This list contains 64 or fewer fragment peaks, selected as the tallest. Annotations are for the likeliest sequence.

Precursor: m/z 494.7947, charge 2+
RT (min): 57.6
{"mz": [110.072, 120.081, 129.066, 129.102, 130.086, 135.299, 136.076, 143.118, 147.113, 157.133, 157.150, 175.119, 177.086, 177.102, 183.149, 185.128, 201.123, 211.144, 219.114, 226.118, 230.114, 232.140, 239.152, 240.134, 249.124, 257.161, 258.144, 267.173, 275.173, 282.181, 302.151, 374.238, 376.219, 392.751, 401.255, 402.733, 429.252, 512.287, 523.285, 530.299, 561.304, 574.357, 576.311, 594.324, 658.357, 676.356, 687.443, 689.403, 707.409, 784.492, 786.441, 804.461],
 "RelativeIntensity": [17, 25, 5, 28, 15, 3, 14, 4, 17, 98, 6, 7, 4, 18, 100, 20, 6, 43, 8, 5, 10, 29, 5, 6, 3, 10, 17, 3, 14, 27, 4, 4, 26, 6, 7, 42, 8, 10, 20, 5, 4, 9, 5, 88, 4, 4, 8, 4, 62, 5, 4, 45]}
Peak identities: 147.113: y1 +K | 275.173: y2 +Q | 376.219: y3 +T | 523.285: y4 +F | 594.324: y5 +A | 707.409: y6 +L | 804.461: y7 +P | 402.733: y7^2 | 185.128: b2 +AL | 282.181: b3 +P | 129.102: y1-H2O | 130.086: y1-NH3 | 257.161: y2-H2O | 258.144: y2-NH3 | 576.311: y5-H2O | 689.403: y6-H2O | 157.133: a2 | 183.149: int LP-CO | 211.144: int LP | 219.114: int AF | 230.114: int TQ | 249.124: int FT | 429.252: int PLAF | 530.299: int PLAFT | 658.357: int PLAFTQ | 120.081: F immonium
Peptide candidates: {"ALPLAFTQK": "near certain"}
Modified residues: none
Molecular formula: C47H77N11O12
Precursor neutral mass: 987.575 Da
Specificity: one end was not made by the enzyme
Stretches of unproven order: A1-L2

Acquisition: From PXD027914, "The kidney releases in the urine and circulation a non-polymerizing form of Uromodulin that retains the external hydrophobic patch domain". The sample analysed here came from Homo sapiens. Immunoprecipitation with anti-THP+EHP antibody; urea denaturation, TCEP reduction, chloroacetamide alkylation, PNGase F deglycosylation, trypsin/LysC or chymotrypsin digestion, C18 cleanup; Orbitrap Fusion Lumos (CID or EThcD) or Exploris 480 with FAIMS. Sample details: material: urine; method: Orbitrap Exploris 480, FAIMS 3 compensation voltages, 180 min gradient. The protein sample was treated with trypsin for digestion. Fragmentation: HCD.